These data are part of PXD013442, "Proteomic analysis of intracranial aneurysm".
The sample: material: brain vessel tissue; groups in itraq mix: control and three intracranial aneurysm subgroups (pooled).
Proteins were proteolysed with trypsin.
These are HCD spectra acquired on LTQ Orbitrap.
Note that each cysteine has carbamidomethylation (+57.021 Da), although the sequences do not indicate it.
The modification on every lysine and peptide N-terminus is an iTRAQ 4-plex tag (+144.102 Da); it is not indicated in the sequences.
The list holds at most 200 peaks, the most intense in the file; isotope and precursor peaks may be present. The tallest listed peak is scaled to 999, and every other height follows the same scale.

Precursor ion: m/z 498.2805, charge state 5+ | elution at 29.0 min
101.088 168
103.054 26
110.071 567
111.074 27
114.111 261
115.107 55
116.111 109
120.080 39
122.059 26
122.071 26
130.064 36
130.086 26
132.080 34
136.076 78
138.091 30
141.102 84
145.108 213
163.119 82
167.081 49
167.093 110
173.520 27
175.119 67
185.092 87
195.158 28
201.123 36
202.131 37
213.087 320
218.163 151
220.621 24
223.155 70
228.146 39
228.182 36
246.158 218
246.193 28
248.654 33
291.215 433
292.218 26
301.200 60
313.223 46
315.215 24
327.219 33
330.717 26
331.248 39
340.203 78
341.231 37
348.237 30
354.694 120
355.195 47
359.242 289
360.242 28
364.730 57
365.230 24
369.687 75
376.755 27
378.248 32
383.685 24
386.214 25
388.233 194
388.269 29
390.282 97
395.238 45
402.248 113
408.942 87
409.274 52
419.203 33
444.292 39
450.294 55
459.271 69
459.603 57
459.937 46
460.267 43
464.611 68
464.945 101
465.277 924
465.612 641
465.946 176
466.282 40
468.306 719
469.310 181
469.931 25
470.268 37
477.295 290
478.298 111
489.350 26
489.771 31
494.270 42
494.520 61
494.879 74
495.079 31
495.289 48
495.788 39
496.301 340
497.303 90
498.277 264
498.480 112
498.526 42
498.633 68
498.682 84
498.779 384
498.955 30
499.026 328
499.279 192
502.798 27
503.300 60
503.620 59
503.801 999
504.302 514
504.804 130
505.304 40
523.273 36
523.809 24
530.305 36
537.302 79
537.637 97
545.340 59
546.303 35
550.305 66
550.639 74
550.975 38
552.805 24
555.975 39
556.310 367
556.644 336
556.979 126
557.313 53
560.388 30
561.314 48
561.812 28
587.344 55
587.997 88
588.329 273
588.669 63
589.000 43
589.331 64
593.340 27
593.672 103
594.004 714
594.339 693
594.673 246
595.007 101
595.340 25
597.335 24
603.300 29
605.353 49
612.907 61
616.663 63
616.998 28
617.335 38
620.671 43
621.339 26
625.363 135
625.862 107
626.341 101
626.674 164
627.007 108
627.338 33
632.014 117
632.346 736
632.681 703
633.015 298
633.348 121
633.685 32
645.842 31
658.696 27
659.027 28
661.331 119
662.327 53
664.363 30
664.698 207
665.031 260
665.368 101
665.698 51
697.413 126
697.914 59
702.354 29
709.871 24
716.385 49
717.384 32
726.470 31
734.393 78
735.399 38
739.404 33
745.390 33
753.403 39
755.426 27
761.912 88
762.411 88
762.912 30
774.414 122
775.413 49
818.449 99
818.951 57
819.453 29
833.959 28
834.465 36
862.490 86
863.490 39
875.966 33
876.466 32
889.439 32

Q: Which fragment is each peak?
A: y1 = 291.215, y2 = 477.295, y3 = 605.353, y4 = 734.393, y5^2 = 503.801, y6^2 = 561.314, y7^2 = 697.413, y7^3 = 465.277, y8^3 = 503.620, y9^3 = 537.302, y10^2 = 833.959, y10^3 = 556.310, y11^3 = 594.004, y12^3 = 632.346, y13^3 = 664.698, b1 = 246.158, b2 = 359.242, b3 = 496.301, b3^2 = 248.654, b5^2 = 354.694, y3-H2O = 587.344, y3-NH3 = 588.329, y4-H2O = 716.385, y5-NH3^2 = 495.289, y6-NH3^2 = 552.805, b2-H2O = 341.231, a1 = 218.163, a2 = 331.248, a3 = 468.306, parent-NH3^5 = 494.879, parent^5 = 498.277, internal-PD-CO = 185.092, internal-PD = 213.087, internal-DK = 388.233, internal-KE = 402.248, internal-KEQ = 530.305, internal-GTDK = 546.303, immonium H = 110.071, cleaved tag = 145.108, reporter = 114.111, reporter = 115.107, reporter = 116.111, immonium H+i = 111.074, y1+i = 292.218, b5^2+i = 355.195, y7^3+i = 465.612, y7^3+2i = 465.946, y7^3+3i = 466.282, a3+i = 469.310, y2+i = 478.298, parent-NH3^5+i = 495.079, y5-NH3^2+i = 495.788, b3+i = 497.303, parent^5+i = 498.480, parent^5+2i = 498.682, y5^2+i = 504.302, y5^2+2i = 504.804, y5^2+3i = 505.304, y9^3+i = 537.637, y10^3+i = 556.644, y10^3+2i = 556.979, y10^3+3i = 557.313, y6^2+i = 561.812, y3-NH3+i = 589.331, y11^3+i = 594.339, y11^3+2i = 594.673, y11^3+3i = 595.007, y12^3+i = 632.681, y12^3+2i = 633.015, y12^3+3i = 633.348, y13^3+i = 665.031, y13^3+2i = 665.368, y13^3+3i = 665.698, y7^2+i = 697.914, y4-H2O+i = 717.384, y4+i = 735.399, y10^2+i = 834.465

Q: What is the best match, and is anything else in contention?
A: TLHPDLGTDKDKEQWK
Reliability: 0.99

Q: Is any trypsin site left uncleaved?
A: 2 found, after K10 and K12.

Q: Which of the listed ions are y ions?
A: y1, y2, y3, y4, y5, y6, y7, y8, y9, y10, y11, y12 and y13.

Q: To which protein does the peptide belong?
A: L-lactate dehydrogenase A chain (LDHA, P00338), residues 213 to 228.

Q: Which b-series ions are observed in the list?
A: b1, b2, b3 and b5.